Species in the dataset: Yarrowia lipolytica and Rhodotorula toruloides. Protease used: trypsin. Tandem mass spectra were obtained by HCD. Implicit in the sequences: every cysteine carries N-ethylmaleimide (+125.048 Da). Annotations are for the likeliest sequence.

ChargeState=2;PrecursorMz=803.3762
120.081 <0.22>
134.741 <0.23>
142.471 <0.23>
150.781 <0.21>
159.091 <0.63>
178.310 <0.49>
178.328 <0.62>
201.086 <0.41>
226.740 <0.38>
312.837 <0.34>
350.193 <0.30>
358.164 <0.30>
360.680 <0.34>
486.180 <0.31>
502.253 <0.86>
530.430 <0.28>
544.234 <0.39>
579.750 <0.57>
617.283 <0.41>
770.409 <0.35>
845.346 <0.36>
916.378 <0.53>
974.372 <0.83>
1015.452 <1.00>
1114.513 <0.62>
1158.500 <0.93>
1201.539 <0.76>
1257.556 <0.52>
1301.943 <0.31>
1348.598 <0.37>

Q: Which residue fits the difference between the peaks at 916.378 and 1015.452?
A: A difference of 99.074 is observed; it matches valine (V), residue mass 99.068.

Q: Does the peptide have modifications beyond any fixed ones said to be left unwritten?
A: No modification to report.

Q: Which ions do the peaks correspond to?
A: 502.25: y4; 617.28: y5 +D; 916.38: y7 +CA; 1015.45: y8 +V; 1114.51: y9 +V; 1348.60: y11 +FS; 1201.54: b11; 120.08: imm. F

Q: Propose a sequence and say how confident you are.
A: VGTFSVVCADPEEK
Assignment confidence: 0.99

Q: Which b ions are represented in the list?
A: b11.

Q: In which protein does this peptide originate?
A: Aspartate aminotransferase (Rt10032_c05g2275, A0A511KD06, Rhodotorula toruloides), residues 280 to 293; the same sequence is also encoded elsewhere (other genes: 2).

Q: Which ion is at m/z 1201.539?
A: Ion: b11. m/z: 1201.539. Corresponds to the first 11 residues (VGTFSVVCADP), charge 1+.